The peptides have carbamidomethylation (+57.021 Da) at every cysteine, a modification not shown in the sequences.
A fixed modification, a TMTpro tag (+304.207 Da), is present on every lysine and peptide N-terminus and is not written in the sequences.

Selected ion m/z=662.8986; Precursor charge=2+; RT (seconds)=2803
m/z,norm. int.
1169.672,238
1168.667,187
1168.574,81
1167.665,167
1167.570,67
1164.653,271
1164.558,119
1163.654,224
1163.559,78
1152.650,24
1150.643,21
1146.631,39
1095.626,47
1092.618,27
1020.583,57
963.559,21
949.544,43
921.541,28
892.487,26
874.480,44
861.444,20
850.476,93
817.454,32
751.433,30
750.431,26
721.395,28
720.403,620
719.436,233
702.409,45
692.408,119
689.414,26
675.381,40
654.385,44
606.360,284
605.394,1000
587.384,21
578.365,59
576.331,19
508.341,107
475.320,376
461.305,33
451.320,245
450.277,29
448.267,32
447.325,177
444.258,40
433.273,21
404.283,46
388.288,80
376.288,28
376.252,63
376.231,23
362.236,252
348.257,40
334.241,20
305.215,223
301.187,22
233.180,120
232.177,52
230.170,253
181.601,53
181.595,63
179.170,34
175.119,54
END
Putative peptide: GLMNPGK
Est. probability: 99%
PTMs: only the fixed ones; Formula: C46[13C]14H103N11[15N]4O15S; Explained intensity: 57%; Bonds covered: 6 of 6; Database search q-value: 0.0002; Source protein: Probable D-lactate dehydrogenase, mitochondrial (Ldhd, Q7TNG8); Location: 476-482; Neutral mass: 1323.783 Da
Ion assignments:
mz,ion
605.39,y3+
720.40,b4+
475.32,b2+
606.36,b3+
362.24,b1+
451.32,y1+
719.44,y4+
305.22,intact tag
447.33,a2+
692.41,a4+
508.34,y2+
850.48,y5+
578.37,a3+
702.41,y4-NH3+
874.48,b6+
654.39,prec-NH3++
817.45,b5+
963.56,y6+
587.38,y3-H2O+
334.24,a1+

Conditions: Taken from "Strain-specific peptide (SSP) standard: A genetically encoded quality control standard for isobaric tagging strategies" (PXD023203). The origin of the sample is Mus musculus. Mouse liver proteins digested with trypsin, peptides labelled with TMTpro 16-plex, pooled 1:1 across channels, C18 SPE; Orbitrap Eclipse LC-MS with hrMS2, SPS-MS3 or RTS-MS3 acquisition, with or without FAIMS. The sample: material: liver; mixed channels: liver from 8 mouse strains (129S1/SvImJ, A/J, C57BL/6J, CAST/EiJ, NOD/ShiLtJ, NZO/HlLtJ, PWK/PhJ, WSB/EiJ). The peptides come from proteins digested with trypsin. Spectra from Orbitrap Eclipse, fragmentation method HCD.